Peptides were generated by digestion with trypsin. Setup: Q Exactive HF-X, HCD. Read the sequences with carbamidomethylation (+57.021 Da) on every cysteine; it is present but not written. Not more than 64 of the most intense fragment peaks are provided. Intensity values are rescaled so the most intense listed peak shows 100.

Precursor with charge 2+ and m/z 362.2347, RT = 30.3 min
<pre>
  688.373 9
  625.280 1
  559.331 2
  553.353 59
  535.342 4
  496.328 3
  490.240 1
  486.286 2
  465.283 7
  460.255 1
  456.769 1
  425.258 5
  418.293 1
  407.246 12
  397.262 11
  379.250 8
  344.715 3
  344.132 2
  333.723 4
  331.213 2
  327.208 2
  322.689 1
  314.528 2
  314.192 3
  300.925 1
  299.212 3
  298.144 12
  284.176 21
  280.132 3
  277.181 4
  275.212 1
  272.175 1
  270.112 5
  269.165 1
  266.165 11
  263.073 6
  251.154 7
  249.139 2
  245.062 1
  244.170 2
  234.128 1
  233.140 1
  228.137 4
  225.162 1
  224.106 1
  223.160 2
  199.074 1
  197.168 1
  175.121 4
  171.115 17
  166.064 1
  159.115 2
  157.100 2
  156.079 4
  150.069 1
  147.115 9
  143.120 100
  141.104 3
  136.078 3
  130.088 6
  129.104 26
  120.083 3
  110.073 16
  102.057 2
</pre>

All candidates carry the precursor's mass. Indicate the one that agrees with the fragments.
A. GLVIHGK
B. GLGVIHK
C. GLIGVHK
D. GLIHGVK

B (GLGVIHK). Matched b and y ions per candidate: 5 for A, 10 for B, 6 for C and 5 for D.

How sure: 99%
Peak identities: [(143.120, "a2"), (553.353, "y5"), (129.104, "y1-H2O"), (284.176, "y2"), (171.115, "b2"), (110.073, "immonium H"), (407.246, "GVIH internal"), (266.165, "y2-H2O"), (397.262, "y3"), (147.115, "y1"), (379.250, "y3-H2O"), (251.154, "IH internal"), (130.088, "y1-NH3"), (228.137, "b3"), (333.723, "y6++"), (277.181, "y5++"), (496.328, "y4"), (299.212, "a4"), (223.160, "IH-CO internal"), (327.208, "b4"), (157.100, "GV internal")]